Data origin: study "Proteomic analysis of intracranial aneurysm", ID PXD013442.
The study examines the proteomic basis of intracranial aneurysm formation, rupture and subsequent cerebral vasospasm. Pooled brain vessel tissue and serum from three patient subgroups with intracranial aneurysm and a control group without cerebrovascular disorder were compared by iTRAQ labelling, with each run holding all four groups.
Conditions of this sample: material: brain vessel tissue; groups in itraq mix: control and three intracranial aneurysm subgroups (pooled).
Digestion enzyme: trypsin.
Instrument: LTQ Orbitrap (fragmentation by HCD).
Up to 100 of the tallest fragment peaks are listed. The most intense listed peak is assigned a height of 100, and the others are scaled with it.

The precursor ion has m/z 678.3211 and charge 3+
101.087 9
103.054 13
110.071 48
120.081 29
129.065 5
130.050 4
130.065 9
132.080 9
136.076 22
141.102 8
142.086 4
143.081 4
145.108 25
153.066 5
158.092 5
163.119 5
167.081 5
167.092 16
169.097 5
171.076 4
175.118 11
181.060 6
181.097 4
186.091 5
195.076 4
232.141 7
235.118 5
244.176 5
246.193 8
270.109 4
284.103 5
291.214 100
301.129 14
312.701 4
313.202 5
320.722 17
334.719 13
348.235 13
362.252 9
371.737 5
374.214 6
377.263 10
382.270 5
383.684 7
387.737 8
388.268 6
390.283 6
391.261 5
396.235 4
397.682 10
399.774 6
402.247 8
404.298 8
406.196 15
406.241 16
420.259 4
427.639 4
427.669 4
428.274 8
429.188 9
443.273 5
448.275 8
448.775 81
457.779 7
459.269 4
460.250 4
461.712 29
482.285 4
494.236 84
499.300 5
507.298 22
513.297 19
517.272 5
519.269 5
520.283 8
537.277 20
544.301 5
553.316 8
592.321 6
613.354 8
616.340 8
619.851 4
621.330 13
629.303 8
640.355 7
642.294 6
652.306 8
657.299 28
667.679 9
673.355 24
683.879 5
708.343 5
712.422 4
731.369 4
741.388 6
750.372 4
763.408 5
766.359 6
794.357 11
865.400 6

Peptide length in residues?
Residue count: 14.

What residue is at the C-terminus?
It is lysine (K).

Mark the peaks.
291.214 → y1+ +K(itraq4)
406.241 → y2+ +D
520.283 → y3+ +N
621.330 → y4+ +T
750.372 → y5+ +E
865.400 → y6+ +D
232.141 → b1+ +(itraq4)-S
494.236 → b3+ +FD
657.299 → b4+ +Y
794.357 → b5+ +H
397.682 → b5++
461.712 → b6++ +Q
642.294 → b9++ +FVD
629.303 → a4+
766.359 → a5+
429.188 → internal-YHQ
110.071 → Imm-H
120.081 → Imm-F
136.076 → Imm-Y
145.108 → whole tag

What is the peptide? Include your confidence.
(itraq4)-SFDYHQFVDETNDK(itraq4)
ID confidence: 99%
Competing matches: none in contention

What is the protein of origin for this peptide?
Apolipoprotein B-100 (APOB, P04114), residues 2429 to 2442.

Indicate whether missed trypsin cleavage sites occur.
No missed cleavages.

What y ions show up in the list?
y1, y2, y3, y4, y5 and y6.

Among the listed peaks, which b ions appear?
b1, b3, b4, b5, b6 and b9.